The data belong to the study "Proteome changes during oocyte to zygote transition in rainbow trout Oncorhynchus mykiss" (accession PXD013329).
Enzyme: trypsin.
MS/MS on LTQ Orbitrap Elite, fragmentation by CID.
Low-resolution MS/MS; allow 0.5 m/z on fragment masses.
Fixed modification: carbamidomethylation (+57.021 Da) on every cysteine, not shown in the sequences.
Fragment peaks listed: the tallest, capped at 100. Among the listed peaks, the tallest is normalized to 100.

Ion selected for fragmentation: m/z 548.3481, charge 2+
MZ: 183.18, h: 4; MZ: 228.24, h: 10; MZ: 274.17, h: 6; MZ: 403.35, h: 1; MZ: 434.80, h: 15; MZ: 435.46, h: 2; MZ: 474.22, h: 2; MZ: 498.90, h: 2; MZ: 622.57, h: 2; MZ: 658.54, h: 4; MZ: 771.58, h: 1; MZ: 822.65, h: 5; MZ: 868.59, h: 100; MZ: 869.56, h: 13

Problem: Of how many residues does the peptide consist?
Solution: The peptide is 10 residues long.

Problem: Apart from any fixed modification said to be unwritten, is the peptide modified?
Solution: The answer is no.

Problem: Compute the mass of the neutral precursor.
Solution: 1094.682 Da, found by subtracting 1.00728 from the m/z and multiplying the difference by 2.

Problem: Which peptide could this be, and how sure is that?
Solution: VKPLLAAEVR [99%]

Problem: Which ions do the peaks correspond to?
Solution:
* 228.24 = b2
* 274.17 = y2
* 403.35 = y3
* 434.80 = y8++
* 474.22 = y4
* 498.90 = y9++
* 622.57 = b6
* 658.54 = y6
* 771.58 = y7
* 822.65 = b8
* 868.59 = y8
* 869.56 = y8 M+1